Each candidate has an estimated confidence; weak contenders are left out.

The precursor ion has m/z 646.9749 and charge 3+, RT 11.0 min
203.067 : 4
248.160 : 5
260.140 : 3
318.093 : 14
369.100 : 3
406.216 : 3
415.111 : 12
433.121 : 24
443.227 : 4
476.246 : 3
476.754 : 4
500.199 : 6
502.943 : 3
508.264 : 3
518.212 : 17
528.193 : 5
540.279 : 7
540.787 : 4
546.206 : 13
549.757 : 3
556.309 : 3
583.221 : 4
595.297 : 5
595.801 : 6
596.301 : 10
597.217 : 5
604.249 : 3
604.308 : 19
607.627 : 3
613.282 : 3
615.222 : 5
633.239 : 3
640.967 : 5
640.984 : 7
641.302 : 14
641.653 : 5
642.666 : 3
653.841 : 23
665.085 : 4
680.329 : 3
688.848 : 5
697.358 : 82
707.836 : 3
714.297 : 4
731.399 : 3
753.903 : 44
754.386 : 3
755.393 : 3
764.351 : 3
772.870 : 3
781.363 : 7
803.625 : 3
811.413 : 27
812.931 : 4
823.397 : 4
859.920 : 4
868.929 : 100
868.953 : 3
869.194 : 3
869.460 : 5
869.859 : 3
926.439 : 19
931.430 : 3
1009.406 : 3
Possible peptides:
#1 SDDDLSVQQKSTQQMKT - confident
PTMs: none
Theoretical neutral mass: 1937.9000 Da
Mass error: +1.5 ppm
Share of listed intensity explained: 79%
Bond coverage: 11 of 16
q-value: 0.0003
Neutral mass: 1937.903 Da
Residues whose order the peaks leave open: S11-M15, K16-T17
Fragment matches:
  203.067 b2
  248.160 y2
  260.140 int. MK
  318.093 b3
  415.111 b4-H2O
  433.121 b4
  443.227 int. SVQQ
  476.246 y8 2+
  518.212 a5
  528.193 b5-H2O
  540.279 y9 2+
  546.206 b5
  549.757 b10-H2O 2+
  595.297 y10-H2O 2+
  595.801 y10-NH3 2+
  604.308 y10 2+
  615.222 b6-H2O
  633.239 b6
  640.967 parent-H2O 3+
  641.302 parent-NH3 3+
  653.841 y11 2+
  688.848 y12-NH3 2+
  697.358 y12 2+
  714.297 b7-H2O
  753.903 y13 2+
  811.413 y14 2+
  823.397 y7
  859.920 y15-H2O 2+
  868.929 y15 2+
  926.439 y16 2+

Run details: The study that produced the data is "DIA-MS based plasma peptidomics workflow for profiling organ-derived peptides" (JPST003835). Species sampled: Mus musculus. Sample conditions: material: muscle; extract: endogenous peptide extract. The peptides were measured without protease digestion. These spectra were measured on timsTOF HT.